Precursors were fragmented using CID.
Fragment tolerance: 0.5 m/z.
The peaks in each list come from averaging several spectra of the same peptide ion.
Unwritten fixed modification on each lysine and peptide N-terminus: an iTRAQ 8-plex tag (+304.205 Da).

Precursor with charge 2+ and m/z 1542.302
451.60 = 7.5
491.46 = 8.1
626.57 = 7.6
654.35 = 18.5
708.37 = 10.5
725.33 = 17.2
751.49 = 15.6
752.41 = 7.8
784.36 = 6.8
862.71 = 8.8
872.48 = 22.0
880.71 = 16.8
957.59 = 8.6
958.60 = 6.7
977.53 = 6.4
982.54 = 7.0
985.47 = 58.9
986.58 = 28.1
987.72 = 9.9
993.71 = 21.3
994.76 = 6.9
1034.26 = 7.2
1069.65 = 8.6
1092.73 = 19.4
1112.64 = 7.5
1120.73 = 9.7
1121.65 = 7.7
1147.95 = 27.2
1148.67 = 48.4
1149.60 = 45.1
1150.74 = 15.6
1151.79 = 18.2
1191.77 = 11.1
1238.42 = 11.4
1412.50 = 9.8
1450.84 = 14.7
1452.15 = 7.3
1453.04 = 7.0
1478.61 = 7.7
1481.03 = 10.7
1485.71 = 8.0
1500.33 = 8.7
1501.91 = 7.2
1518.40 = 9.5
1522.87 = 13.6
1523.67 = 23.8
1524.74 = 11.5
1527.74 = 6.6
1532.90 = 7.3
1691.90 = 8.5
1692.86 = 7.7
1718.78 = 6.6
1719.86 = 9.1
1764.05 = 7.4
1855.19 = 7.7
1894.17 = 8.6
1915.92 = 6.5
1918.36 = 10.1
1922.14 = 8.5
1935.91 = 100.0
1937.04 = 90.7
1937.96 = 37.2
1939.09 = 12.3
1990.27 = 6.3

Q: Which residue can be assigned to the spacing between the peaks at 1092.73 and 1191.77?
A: The gap equals 99.04 and corresponds to valine (V), which has a residue mass of 99.07.

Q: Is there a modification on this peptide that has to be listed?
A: None.

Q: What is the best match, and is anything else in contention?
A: DAYAFLYPFGWQEVVIEGQDK, probability 99%

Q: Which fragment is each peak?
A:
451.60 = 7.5 y1
491.46 = 8.1 b2
626.57 = 7.6 a3
654.35 = 18.5 b3
708.37 = 10.5 n/a
725.33 = 17.2 b4
751.49 = 15.6 y4
752.41 = 7.8 y4 isotope
784.36 = 6.8 n/a
862.71 = 8.8 n/a
872.48 = 22.0 b5
880.71 = 16.8 y5
957.59 = 8.6 a6
958.60 = 6.7 n/a
977.53 = 6.4 n/a
982.54 = 7.0 n/a
985.47 = 58.9 b6
986.58 = 28.1 b6 isotope
987.72 = 9.9 n/a
993.71 = 21.3 y6
994.76 = 6.9 y6 isotope
1034.26 = 7.2 n/a
1069.65 = 8.6 n/a
1092.73 = 19.4 y7
1112.64 = 7.5 n/a
1120.73 = 9.7 a7
1121.65 = 7.7 n/a
1147.95 = 27.2 n/a
1148.67 = 48.4 b7
1149.60 = 45.1 n/a
1150.74 = 15.6 n/a
1151.79 = 18.2 n/a
1191.77 = 11.1 y8
1238.42 = 11.4 n/a
1412.50 = 9.8 n/a
1450.84 = 14.7 n/a
1452.15 = 7.3 n/a
1453.04 = 7.0 n/a
1478.61 = 7.7 n/a
1481.03 = 10.7 n/a
1485.71 = 8.0 n/a
1500.33 = 8.7 n/a
1501.91 = 7.2 n/a
1518.40 = 9.5 n/a
1522.87 = 13.6 n/a
1523.67 = 23.8 n/a
1524.74 = 11.5 n/a
1527.74 = 6.6 n/a
1532.90 = 7.3 n/a
1691.90 = 8.5 y12
1692.86 = 7.7 y12 isotope
1718.78 = 6.6 n/a
1719.86 = 9.1 n/a
1764.05 = 7.4 b12
1855.19 = 7.7 n/a
1894.17 = 8.6 n/a
1915.92 = 6.5 n/a
1918.36 = 10.1 n/a
1922.14 = 8.5 n/a
1935.91 = 100.0 y14
1937.04 = 90.7 y14 isotope
1937.96 = 37.2 n/a
1939.09 = 12.3 n/a
1990.27 = 6.3 n/a